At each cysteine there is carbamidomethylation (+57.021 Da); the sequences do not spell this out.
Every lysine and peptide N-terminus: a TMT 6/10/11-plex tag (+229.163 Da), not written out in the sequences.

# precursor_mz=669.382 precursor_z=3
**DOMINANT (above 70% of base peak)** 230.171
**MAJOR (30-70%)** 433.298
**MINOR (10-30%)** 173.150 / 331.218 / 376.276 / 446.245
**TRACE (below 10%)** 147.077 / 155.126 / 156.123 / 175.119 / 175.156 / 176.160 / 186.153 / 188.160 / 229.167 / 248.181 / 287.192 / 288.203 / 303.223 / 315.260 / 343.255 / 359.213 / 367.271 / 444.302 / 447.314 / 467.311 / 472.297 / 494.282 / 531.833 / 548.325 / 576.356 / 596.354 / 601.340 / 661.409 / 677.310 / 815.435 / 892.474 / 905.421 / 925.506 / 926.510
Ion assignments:
mz,ion
376.276,y1
367.271,y2 2+
467.311,y4 2+
531.833,y5 2+
596.354,y6 2+
343.255,b1
472.297,b2
601.340,b3
815.435,b5
315.260,a1
444.302,a2
230.171,tag ion
Possible identities:
* IEEVDEEAEKK | 0.99
Elemental formula: C79[13C]12H151N16[15N]3O30
Matched intensity: 49%
Cleavages seen: 8 of 10

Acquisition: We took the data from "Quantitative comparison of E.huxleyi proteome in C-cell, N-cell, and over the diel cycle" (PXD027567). The sample was sourced from Emiliania huxleyi. Proteins were subjected to digestion with trypsin. Data were collected with HCD fragmentation on Q Exactive HF.